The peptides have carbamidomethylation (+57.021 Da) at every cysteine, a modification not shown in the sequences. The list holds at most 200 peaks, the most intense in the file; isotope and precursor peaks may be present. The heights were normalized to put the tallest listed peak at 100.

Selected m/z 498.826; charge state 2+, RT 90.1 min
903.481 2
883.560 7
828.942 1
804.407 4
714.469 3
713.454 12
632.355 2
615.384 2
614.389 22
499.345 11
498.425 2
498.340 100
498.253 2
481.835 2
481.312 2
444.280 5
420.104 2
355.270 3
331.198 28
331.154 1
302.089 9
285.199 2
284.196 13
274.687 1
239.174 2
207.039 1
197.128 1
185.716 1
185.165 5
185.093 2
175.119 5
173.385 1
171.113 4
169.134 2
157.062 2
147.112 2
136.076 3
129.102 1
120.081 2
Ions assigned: y1+ 147.11 | y3+ 331.20 | y4+ 444.28 | y6+ 614.39 | y7+ 713.45 | y9+ 883.56 | b2+ 171.11 | b3+ 284.20 | y1-H2O+ 129.10 | internal-PS 185.09 | b3+ isotope 285.20
Proposed sequence: LGLVGILPSK (confidence 0.99)
Calculated monoisotopic mass: 995.6379 Da; Backbone bonds with an ion: 7 of 9; Source protein: Malolactic enzyme (BSQ49_00010, A0A3S6QLT8); Organism: Liquorilactobacillus hordei; Precursor neutral mass: 995.637 Da; Stretches of unproven order: G5-I6, P8-S9

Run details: The protease here was trypsin. MS2 spectra: HCD, acquired on Q Exactive HF.